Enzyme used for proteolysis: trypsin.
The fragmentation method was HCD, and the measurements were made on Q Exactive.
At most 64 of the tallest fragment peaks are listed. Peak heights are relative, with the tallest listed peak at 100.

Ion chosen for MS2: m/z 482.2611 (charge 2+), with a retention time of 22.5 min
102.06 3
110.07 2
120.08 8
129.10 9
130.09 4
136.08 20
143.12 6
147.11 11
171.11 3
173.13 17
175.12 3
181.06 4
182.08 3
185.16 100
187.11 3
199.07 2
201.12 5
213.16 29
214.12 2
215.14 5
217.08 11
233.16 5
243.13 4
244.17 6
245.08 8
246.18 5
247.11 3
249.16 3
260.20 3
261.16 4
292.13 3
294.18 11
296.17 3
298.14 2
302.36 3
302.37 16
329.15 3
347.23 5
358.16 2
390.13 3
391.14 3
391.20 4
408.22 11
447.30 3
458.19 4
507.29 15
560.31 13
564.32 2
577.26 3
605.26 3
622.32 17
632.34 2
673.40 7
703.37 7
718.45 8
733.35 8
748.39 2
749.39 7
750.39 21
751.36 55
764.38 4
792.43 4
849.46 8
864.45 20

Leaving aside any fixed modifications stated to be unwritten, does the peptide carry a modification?
None.

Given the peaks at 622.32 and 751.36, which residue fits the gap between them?
Spacing 129.04 -> glutamate (E), residue mass 129.04.

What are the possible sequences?
VLEDVNFK
Certainty: high

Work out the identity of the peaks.
102.06 is immonium E, 120.08 is immonium F, 129.10 is y1-H2O, 130.09 is y1-NH3, 147.11 is y1, 185.16 is a2, 213.16 is b2, 214.12 is int(VN), 215.14 is int(LE-CO), 217.08 is int(ED-CO), 243.13 is int(LE), 245.08 is int(ED), 294.18 is y2, 329.15 is int(DVN), 358.16 is int(LED), 391.20 is y3-NH3, 408.22 is y3, 458.19 is int(EDVN), 507.29 is y4, 622.32 is y5, 733.35 is y6-H2O, 751.36 is y6, 864.45 is y7

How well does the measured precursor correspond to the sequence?
The m/z calculates to 482.2609, so the error is +0.4 ppm.

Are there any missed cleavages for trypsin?
None.

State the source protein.
ABC transporter ATP-binding protein (cmpD, A0A131N1D7), residues 25 to 32; the same sequence is also encoded elsewhere (other genes: 2).